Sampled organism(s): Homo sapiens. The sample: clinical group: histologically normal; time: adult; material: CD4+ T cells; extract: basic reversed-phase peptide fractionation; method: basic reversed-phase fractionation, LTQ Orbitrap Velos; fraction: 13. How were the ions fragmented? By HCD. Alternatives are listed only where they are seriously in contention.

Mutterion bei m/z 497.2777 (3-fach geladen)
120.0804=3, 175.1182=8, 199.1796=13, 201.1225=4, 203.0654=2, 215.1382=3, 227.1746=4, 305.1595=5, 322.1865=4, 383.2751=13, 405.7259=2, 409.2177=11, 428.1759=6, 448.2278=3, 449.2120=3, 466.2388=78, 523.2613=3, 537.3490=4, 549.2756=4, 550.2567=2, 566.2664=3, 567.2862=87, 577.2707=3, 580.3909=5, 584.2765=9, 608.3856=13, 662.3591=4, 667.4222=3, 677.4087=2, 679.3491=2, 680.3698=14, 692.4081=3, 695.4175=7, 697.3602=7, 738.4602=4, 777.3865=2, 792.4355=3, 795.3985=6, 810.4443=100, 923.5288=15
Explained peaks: 175.12 (y1), 322.19 (y2), 409.22 (y3), 466.24 (y4), 567.29 (y5), 680.37 (y6), 795.40 (y7), 227.17 (b2), 383.28 (b3), 537.35 (b5), 608.39 (b6), 695.42 (b7), 810.44 (b8), 405.73 (b8++), 923.53 (b9), 305.16 (y2-NH3), 448.23 (y4-H2O), 449.21 (y4-NH3), 549.28 (y5-H2O), 550.26 (y5-NH3), 662.36 (y6-H2O), 777.39 (y7-H2O), 677.41 (b7-H2O), 792.44 (b8-H2O), 199.18 (a2), 580.39 (a6), 667.42 (a7), 203.07 (int(SD)), 215.14 (int(LT)), 428.18 (int(PGASD)), 120.08 (Imm-F)
Match: LLRPGASDLTGSFR
Probability correct: 99%
Modifications: none
Theoretical neutral mass: 1488.8049 Da
Error: +4.3 ppm
Share of listed intensity explained: 92%
Taxon: Homo sapiens
Observed mass: 1488.811 Da
Residues the ladder does not order: P4-G5